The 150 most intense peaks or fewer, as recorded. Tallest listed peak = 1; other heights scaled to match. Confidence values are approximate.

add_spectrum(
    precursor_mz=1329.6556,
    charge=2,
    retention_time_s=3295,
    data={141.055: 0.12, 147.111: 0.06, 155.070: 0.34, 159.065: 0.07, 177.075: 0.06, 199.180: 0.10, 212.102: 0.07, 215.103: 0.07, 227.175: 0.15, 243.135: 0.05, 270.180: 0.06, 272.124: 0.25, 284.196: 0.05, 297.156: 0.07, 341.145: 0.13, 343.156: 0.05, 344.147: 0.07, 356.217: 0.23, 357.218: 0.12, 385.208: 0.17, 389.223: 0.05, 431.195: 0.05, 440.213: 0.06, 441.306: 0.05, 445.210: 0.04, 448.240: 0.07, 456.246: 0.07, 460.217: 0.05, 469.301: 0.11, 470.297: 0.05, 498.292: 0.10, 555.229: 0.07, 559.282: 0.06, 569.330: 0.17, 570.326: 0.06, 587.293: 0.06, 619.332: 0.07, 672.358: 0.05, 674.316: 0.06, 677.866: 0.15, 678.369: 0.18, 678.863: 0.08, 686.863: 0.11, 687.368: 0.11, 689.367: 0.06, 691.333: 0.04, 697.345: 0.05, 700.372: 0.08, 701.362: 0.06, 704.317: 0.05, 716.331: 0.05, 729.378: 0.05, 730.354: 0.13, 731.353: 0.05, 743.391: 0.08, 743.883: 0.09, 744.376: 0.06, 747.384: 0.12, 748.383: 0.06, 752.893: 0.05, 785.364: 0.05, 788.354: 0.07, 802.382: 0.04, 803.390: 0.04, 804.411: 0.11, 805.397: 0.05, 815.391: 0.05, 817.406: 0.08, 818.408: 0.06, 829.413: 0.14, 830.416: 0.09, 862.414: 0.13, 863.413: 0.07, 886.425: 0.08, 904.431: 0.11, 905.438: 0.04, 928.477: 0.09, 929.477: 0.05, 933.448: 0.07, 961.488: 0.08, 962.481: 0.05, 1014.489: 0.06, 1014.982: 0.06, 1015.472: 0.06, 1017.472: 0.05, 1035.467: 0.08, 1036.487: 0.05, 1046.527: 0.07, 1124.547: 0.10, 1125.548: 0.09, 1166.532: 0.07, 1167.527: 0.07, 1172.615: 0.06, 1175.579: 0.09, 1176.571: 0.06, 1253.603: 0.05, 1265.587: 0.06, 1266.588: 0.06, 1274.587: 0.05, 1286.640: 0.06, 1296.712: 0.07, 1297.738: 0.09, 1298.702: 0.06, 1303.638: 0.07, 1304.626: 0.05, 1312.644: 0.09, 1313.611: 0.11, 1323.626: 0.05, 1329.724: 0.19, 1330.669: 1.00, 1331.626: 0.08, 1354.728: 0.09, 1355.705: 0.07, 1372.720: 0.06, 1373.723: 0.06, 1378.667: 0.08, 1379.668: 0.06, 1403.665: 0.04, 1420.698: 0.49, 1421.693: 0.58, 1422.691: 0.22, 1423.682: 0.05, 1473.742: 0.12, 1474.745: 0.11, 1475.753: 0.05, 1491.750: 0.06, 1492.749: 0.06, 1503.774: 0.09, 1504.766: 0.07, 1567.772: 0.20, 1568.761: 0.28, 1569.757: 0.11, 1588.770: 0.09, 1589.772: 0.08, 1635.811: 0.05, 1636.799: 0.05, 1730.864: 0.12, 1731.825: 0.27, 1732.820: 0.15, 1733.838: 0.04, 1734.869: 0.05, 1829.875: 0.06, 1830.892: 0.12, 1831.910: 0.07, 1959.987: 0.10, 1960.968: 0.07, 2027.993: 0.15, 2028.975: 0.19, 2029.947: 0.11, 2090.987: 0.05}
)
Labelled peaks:
147.111 → y1
215.103 → b2
270.180 → int. VGI
272.124 → b3
284.196 → int. GIL
297.156 → int. PAQ
385.208 → b4
431.195 → int. AMEV
445.210 → int. LAME
460.217 → int. PAQY
470.297 → a5
498.292 → b5
569.330 → b6
619.332 → y5
674.316 → int. PAQYVD
700.372 → b7
729.378 → y6-H2O
730.354 → y6-NH3
731.353 → y6-NH3+i
747.384 → y6
748.383 → y6+i
829.413 → b8
830.416 → b8+i
862.414 → y7
863.413 → y7+i
928.477 → b9
929.477 → b9+i
961.488 → y8
1036.487 → y17-H2O^2
1124.547 → y9
1125.548 → y9+i
1403.665 → y12-NH3
1420.698 → y12
1421.693 → y12+i
1422.691 → y12+2i
1423.682 → y12+3i
1567.772 → y13
Hits:
1. DVGILAMEVYFPAQYVDQTELEK, probability 99%
PTMs: none
Formula: C121H184N26O39S
Precursor error: +1.2 ppm
Matched intensity: 29%
Organism: Bos taurus
Precursor neutral mass: 2657.297 Da

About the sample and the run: The sample comes from Bos taurus. The sample: strain: Holstein; material: rumen epithelium. The digesting enzyme was trypsin. Instrument and fragmentation method: Q Exactive HF, HCD.